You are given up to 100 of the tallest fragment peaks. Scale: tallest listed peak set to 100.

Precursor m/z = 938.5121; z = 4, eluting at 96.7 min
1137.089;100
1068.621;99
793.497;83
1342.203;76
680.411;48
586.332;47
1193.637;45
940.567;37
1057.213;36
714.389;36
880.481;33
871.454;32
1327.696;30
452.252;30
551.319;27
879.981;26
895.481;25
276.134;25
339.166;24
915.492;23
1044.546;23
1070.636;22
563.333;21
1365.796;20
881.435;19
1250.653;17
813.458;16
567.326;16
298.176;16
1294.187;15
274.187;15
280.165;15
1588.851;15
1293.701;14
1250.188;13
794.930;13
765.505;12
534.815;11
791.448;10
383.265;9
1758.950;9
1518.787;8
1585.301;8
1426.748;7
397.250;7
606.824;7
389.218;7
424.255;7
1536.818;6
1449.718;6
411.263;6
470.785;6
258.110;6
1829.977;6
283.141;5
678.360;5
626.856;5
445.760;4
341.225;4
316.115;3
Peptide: IRAPEIIFQPSLIGEEQAGIAETLHFVLDRYPK
Confidence in the match: 99%
Modified residues: none
Monoisotopic mass: 3750.0145 Da
Precursor mass error: +1.3 ppm
Intensity explained: 66%
Bond coverage: 17 of 32
Protein match: Actin-related protein 5 (Actr5, Q80US4)
Residues: 450-482
Taxon: Mus musculus
Neutral mass: 3750.019 Da
Order taken from the database: I1-A3, P4-E5, G14-Q17, G19-I20, A21-F26, R30-K33
Ions assigned:
258.11,EQ internal
276.13,FQ internal
280.17,PSL-H2O internal
298.18,PSL internal
316.12,GEE internal
341.23,b3
389.22,y3-H2O
397.25,b7++
411.26,PSLI internal
445.76,y7++
470.79,b8++
534.82,b9++
563.33,y4
567.33,b5
626.86,b11++
678.36,y5
680.41,b6
765.51,a7
791.45,y6
793.50,b7
794.93,y13++
871.45,y15-NH3++
879.98,y15++
880.48,y15++ isotope
915.49,y16++
940.57,b8
1068.62,b9
1137.09,y20++
1193.64,y21++
1250.19,y22++
1293.70,y23++
1342.20,y24++
1365.80,b12
1588.85,y13
1758.95,y15
1829.98,y16

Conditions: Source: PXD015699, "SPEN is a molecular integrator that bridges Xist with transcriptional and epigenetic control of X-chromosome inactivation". The biological material was derived from Mus musculus. The sample: material: nuclear extract; extract: GFP-trap immunoprecipitate. Digestion: trypsin. The measurements used Q Exactive HF-X as the mass spectrometer and HCD for fragmentation.